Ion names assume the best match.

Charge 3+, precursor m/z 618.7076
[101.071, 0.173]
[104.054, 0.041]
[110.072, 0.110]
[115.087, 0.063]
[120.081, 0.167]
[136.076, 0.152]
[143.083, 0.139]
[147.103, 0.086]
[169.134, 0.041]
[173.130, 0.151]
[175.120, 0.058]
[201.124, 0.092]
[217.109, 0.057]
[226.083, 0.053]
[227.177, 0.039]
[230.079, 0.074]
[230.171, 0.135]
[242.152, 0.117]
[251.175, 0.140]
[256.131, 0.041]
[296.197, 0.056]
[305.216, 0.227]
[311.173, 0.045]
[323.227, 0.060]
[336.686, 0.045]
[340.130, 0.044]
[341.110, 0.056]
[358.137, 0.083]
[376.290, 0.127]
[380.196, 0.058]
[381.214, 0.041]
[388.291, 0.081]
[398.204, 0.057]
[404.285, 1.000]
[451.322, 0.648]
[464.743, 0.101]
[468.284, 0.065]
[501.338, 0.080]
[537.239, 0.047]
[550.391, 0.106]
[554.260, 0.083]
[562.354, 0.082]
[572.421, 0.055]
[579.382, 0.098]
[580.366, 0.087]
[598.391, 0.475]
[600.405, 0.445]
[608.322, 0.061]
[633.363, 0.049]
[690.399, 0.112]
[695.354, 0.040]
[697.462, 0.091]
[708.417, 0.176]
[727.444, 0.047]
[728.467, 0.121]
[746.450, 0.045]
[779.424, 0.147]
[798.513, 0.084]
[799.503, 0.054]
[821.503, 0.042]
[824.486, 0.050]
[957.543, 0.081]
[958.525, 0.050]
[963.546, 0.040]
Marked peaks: b1 at 404.285 | y1 at 451.322 | y2 at 598.391 | b3 at 600.405 | cleaved tag at 305.216 | imm(Q) at 101.071 | imm(F) at 120.081 | internal VT-CO at 173.130 | a1 at 376.290 | b4 at 728.467 | internal VT at 201.124 | y3 at 697.462 | y4 at 798.513 | internal QND at 358.137 | internal PVQND at 554.260 | b6 at 957.543 | b2 at 501.338 | internal ND at 230.079
Likeliest peptide: (+304.21)-VPVQNDVTVFK(+304.21) (confidence 99%)
Chemical formula: C73[13C]14H142N16[15N]4O23 | Explained intensity: 55% | Cleavages seen: 9 of 10 | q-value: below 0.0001 | Source protein: 480-kDa ankyrinG (Ank3, W6PPR4) | Location: 2769-2779 | Order not fixed by the main ion series: N5-D6

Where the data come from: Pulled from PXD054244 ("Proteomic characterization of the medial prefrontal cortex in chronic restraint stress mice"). organism=Mus musculus. Digestion of the proteins employed trypsin. Mass spectrometer used: Orbitrap Fusion Lumos.